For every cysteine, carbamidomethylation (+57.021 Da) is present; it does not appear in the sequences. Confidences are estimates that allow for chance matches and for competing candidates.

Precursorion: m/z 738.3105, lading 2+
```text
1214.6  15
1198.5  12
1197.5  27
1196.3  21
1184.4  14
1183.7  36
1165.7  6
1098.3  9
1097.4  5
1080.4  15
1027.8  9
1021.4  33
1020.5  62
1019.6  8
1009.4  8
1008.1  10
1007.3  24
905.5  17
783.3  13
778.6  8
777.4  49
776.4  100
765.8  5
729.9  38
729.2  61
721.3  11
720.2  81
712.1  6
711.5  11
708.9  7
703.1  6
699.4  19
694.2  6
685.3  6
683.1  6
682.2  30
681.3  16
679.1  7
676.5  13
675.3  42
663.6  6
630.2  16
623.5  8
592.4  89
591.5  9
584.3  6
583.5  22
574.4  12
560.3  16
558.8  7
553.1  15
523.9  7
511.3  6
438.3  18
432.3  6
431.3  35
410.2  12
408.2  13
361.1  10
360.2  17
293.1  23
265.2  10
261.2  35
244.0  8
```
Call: EYYN(deam)ETDEAVNK (prob. 98%)
PTMs: deamidation on N4; Formula: C63H90N14O27; Theoretical neutral mass: 1474.6100 Da; Error: -2.4 ppm; Matched intensity: 58%; Order taken from the database: E1-Y2, N11-K12
Ions assigned: 261.2 = y2, 265.2 = a2, 293.1 = b2, 360.2 = y3, 431.3 = y4, 432.3 = y4 13C, 438.3 = b3-H2O, 553.1 = b4-H2O, 560.3 = y5, 592.4 = y10^2, 675.3 = y6, 682.2 = b5-H2O, 683.1 = b5-H2O 13C, 729.2 = parent-H2O^2, 776.4 = y7, 777.4 = y7 13C, 783.3 = b6-H2O, 905.5 = y8, 1020.5 = y9, 1021.4 = y9 13C, 1183.7 = y10, 1197.5 = b10-H2O

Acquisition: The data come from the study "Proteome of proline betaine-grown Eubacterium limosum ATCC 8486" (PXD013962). Organism of origin: Eubacterium limosum. Sample details: strain: ATCC 8486; material: cells; medium: defined medium with 50 mM proline betaine; treatment: growth substrate proline betaine. The protease used was trypsin. Spectra were acquired on Orbitrap Fusion. Fragment m/z values are accurate only to about 0.5.